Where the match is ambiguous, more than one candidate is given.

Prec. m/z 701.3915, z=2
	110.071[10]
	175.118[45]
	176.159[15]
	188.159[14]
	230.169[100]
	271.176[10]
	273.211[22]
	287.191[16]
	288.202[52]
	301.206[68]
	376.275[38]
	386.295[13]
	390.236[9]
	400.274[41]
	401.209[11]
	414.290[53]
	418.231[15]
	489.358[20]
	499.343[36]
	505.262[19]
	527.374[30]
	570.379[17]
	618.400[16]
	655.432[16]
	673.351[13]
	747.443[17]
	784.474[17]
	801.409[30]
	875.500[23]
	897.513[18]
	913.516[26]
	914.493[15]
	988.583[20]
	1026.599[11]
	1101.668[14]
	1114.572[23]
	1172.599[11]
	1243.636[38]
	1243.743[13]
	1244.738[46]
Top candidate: (tmt)-GMSPAQLAEIR (confidence 99%)
Elemental formula: C57[13C]4H105N16[15N]O18S | Monoisotopic mass: 1400.7649 Da | Error: +2.5 ppm | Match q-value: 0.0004 | Protein: RIB43A-like with coiled-coils protein 2 (NEMVEDRAFT_v1g233903, A7RFW4) | Location: 276-286 | Species: Nematostella vectensis | Neutral mass: 1400.768 Da
Fragment annotation: 175.118 is y1, 288.202 is y2, 897.513 is y8, 287.191 is b1, 418.231 is b2, 505.262 is b3, 673.351 is b5, 801.409 is b6, 914.493 is b7, 1114.572 is b9, 271.176 is y2-NH3, 390.236 is a2, 230.169 is whole tag

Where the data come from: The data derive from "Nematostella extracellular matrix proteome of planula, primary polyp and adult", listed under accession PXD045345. The sample was taken from Nematostella vectensis. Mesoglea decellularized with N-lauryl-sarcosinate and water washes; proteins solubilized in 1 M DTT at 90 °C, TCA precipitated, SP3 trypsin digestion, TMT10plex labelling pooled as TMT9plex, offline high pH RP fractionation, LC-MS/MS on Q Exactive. Digestion enzyme: trypsin. Instrument of acquisition: Q Exactive.